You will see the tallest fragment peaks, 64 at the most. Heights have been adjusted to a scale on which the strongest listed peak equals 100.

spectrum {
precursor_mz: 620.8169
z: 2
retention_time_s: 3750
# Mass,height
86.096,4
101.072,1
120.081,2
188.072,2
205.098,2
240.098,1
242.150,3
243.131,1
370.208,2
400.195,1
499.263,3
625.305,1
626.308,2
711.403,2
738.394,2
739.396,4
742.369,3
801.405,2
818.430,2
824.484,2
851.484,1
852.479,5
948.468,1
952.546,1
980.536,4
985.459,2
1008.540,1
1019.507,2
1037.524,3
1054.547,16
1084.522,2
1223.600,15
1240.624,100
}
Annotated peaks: 205.098 = y1 | 742.369 = y5 | 985.459 = y7 | 1084.522 = y8 | 499.263 = b4 | 818.430 = b6 | 801.405 = b6-NH3 | 948.468 = b7-NH3 | 1019.507 = b8-NH3 | 1240.624 = p | 120.081 = immonium F
Hits:
1) RVNEYRFAW [0.90]
Calculated mass: 1239.6149 Da; Intensity explained: 61%; Bonds covered: 5 of 8; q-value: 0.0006; Taxon: Homo sapiens; Residues whose order the peaks leave open: N3-E4, Y5-R6, F7-A8

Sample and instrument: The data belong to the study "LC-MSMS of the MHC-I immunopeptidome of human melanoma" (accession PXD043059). This sample is of Homo sapiens origin. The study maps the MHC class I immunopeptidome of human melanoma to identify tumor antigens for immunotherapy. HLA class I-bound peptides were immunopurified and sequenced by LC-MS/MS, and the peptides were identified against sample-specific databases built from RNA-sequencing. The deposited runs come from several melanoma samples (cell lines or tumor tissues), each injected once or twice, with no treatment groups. Sample conditions: extract: MHC class I immunoprecipitated peptides. The analysis was done without digesting the sample with a protease. The spectra were recorded on orbitrap.